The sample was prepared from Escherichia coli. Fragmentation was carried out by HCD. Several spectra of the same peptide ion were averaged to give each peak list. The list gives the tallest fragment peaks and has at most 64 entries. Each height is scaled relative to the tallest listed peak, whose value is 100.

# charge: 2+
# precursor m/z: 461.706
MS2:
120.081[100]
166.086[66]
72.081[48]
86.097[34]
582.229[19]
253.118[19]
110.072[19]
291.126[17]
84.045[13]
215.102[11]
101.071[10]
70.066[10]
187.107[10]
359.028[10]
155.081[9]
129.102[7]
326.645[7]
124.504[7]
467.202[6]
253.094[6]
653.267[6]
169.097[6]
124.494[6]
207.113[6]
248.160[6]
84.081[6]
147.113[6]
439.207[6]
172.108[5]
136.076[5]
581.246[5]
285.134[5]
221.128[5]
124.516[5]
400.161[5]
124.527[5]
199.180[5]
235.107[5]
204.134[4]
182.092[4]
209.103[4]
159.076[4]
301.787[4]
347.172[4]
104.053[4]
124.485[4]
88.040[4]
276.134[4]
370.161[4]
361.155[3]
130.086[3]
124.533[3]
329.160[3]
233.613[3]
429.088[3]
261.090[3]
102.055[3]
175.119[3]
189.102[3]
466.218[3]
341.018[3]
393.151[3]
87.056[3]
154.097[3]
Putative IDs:
1. QAFHDASF 0.90
Molecular formula: C42H55N11O13
Theoretical neutral mass: 921.3981 Da
Matched intensity: 56%
Residues whose order the peaks leave open: Q1-F3, H4-A6
Identified fragments: 84.045 immonium Q-NH3 | 88.040 immonium D | 101.071 a(1) | 110.072 immonium H | 120.081 immonium F | 159.076 int. AS | 166.086 y(1) | 172.108 a(2) | 182.092 b(2)-H2O | 233.613 b(4)-H2O(2+) | 235.107 y(2)-H2O | 253.094 int. HD | 253.118 y(2) | 285.134 int. FH | 291.126 b(5)-H2O(2+) | 326.645 b(6)-H2O(2+) | 329.160 b(3)-H2O | 347.172 b(3) | 370.161 b(7)-H2O(2+) | 400.161 int. FHD | 466.218 b(4)-H2O | 467.202 b(4)-NH3 | 581.246 b(5)-H2O | 582.229 b(5)-NH3 | 653.267 b(6)-NH3